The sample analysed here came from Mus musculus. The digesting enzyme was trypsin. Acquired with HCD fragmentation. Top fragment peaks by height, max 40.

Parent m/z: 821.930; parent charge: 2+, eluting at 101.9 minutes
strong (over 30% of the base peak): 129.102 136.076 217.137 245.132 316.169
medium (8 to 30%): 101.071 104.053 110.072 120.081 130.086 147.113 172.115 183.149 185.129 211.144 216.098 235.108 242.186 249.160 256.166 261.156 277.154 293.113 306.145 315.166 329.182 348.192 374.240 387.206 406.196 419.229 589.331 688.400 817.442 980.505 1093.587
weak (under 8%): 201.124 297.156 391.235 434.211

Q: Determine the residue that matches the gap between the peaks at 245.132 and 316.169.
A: The gap comes to 71.037. The residue that fits is alanine (A), residue mass 71.037.

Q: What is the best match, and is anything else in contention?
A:
#1 MLAAYLYEVSQLKN	very strong

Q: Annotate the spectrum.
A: imm Q 101.071, imm M 104.053, imm Y 136.076, int LA 185.129, int SQ 216.098, a2 217.137, int AY 235.108, int LK 242.186, b2 245.132, int YL-CO 249.160, int LAA 256.166, y2 261.156, int YL 277.154, int YE 293.113, int VSQ-H2O 297.156, int AAY 306.145, int VSQ 315.166, b3 316.169, int SQL 329.182, int AYL 348.192, y3 374.240, b4 387.206, int LYE 406.196, int LAAY 419.229, y5 589.331, y6 688.400, y7 817.442, y8 980.505, y9 1093.587

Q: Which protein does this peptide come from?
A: Cytosolic non-specific dipeptidase (Cndp2, Q9D1A2), residues 462 to 475.

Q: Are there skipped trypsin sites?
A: Yes; the enzyme missed 1, after K13.

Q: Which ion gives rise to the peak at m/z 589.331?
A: The ion at m/z 589.331 is y5, corresponding to the last 5 residues (SQLKN), charge 1+.

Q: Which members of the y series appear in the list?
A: y2, y3, y5, y6, y7, y8 and y9.